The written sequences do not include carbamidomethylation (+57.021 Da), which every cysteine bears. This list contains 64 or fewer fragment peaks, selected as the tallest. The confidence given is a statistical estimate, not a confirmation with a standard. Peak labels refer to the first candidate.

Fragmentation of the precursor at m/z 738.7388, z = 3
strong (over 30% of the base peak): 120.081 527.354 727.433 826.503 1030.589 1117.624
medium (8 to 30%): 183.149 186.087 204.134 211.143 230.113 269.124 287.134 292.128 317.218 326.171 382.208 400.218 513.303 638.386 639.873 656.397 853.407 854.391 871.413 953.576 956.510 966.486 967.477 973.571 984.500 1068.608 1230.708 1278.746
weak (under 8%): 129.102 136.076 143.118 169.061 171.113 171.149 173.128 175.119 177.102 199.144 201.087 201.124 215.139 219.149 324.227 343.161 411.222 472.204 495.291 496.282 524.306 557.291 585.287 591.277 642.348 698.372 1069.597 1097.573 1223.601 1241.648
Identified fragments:
204.134 y2
317.218 y3
527.354 y5
656.397 y6
727.433 y7
826.503 y8
973.571 y9
1030.589 y10
1117.624 y11
1230.708 y12
186.087 b2
287.134 b3
400.218 b4
513.303 b5
642.348 b6
871.413 b9
984.500 b10
1097.573 b11
1241.648 b13
129.102 y1-18
638.386 y6-18
169.061 b2-17
269.124 b3-18
382.208 b4-18
495.291 b5-18
496.282 b5-17
853.407 b9-18
854.391 b9-17
966.486 b10-18
967.477 b10-17
956.510 a10
143.118 int GI-28
171.113 int GI
173.128 int LS-28
183.149 int PI-28
201.087 int AE
201.124 int LS
211.143 int PI
215.139 int TL
292.128 int SGF
324.227 int PIL
343.161 int DGGI
411.222 int AEPI
120.081 immonium F
Call: ANTLLEDGGILSGFVAEPILGK [99%]
PTMs: none | Theoretical neutral mass: 2213.1943 Da | Precursor mass error: +0.1 ppm | Share of listed intensity explained: 81% | Bond coverage: 16 of 21 | Measured neutral mass: 2213.195 Da | Residues the ladder does not order: A1-N2, D7-G9, P18-I19, G21-K22
Apparently also in the isolation window: VVPIDPVLAILGDR (2+), giving y1 175.119, b2 199.144, b5 524.306, y9 953.576, y10 1068.608, y12 1278.746

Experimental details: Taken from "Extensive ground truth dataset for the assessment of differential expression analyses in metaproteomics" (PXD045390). Enzyme used for proteolysis: trypsin. For these measurements the instrument was Orbitrap Exploris 480 and fragmentation was done by HCD.